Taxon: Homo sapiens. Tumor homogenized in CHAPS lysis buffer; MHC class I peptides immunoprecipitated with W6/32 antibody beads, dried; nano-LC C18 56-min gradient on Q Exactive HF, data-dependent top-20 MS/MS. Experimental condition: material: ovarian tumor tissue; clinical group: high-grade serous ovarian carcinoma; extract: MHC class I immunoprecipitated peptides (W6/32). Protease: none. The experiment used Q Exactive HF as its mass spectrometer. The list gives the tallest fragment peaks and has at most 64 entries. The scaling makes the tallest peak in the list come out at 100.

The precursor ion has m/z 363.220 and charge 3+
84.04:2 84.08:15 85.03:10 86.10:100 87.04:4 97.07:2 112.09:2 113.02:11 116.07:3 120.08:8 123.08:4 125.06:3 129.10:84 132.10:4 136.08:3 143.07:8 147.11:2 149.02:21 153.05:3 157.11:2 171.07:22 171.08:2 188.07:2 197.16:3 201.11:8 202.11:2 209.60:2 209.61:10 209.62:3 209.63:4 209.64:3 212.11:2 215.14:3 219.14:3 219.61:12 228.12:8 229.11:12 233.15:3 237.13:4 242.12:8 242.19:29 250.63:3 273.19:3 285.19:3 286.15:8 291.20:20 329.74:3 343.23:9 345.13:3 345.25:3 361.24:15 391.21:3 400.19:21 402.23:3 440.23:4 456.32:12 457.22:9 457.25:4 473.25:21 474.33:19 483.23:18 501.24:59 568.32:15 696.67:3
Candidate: RENTLLKTL - 99%
Mods: none | Monoisotopic mass: 1086.6397 Da | Explained intensity: 46% | From protein: TSC22 domain family protein 3 (TSC22D3, Q99576) | Position in protein: 92-100 | Protein's organism: Homo sapiens | Observed mass: 1086.638 Da | Residues the ladder does not order: R1-E2
Annotated peaks: 84.04 [E-H2O immonium]; 84.08 [K-NH3 immonium]; 86.10 [L/I immonium]; 112.09 [R-NH3 immonium]; 132.10 [y1]; 215.14 [y2-H2O]; 233.15 [y2]; 242.12 [b4-H2O++]; 286.15 [b2]; 343.23 [y3-H2O]; 361.24 [y3]; 400.19 [b3]; 456.32 [y4-H2O]; 473.25 [a4]; 474.33 [y4]; 483.23 [b4-H2O]; 501.24 [b4]